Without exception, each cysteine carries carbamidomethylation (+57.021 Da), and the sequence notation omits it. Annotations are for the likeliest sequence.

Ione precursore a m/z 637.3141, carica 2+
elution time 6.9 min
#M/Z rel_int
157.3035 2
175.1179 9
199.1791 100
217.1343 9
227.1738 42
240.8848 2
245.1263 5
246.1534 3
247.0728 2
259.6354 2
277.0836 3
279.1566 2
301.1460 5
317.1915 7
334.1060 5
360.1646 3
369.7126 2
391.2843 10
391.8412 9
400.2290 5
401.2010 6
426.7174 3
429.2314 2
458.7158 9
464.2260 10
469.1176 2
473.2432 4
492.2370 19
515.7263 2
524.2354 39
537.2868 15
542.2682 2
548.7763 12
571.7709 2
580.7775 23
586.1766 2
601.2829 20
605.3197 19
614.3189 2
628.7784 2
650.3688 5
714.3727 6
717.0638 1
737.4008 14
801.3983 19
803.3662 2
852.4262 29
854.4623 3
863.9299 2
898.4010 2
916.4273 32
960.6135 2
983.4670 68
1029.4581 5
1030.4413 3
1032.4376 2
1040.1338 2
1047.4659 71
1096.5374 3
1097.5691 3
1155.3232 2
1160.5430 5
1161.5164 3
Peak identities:
175.1179 → y1 +R
246.1534 → y2 +A
317.1915 → y3 +A
464.2260 → y4 +M(ox)
601.2829 → y5 +H
301.1460 → y5 2+
714.3727 → y6 +L
801.3983 → y7 +S
401.2010 → y7 2+
916.4273 → y8 +D
458.7158 → y8 2+
1047.4659 → y9 +M
524.2354 → y9 2+
1160.5430 → y10 +I
580.7775 → y10 2+
227.1738 → b2 +LI
473.2432 → b4 +MD
400.2290 → y4-CH4SO
537.2868 → y5-CH4SO
650.3688 → y6-CH4SO
737.4008 → y7-CH4SO
852.4262 → y8-CH4SO
426.7174 → y8-CH4SO 2+
983.4670 → y9-CH4SO
1029.4581 → y9-H2O
1030.4413 → y9-NH3
492.2370 → y9-CH4SO 2+
515.7263 → y9-NH3 2+
548.7763 → y10-CH4SO 2+
571.7709 → y10-H2O 2+
199.1791 → a2
605.3197 → precursor-CH4SO 2+
247.0728 → internal MD
334.1060 → internal MDS
Proposed sequence: LIMDSLHM(ox)AAR
How sure: fairly confident
Modified residues: oxidation on M8
Molecular formula: C53H92N16O16S2
Theoretical neutral mass: 1272.6319 Da
Mass error: -14.3 ppm
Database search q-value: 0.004
From protein: Mitofusin-2 (MFN2, O95140)
Location: 374-384
Observed mass: 1272.614 Da
Residues whose order the peaks leave open: none

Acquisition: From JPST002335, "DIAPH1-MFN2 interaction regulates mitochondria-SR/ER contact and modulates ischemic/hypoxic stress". Sample from Homo sapiens. Recorded for this sample: material: purified recombinant proteins (DIAPH1 inhibitory domain and MFN2 cytosolic GTPase domain). The proteins underwent trypsin digestion. Instrument = LTQ Orbitrap Velos; fragmentation = HCD.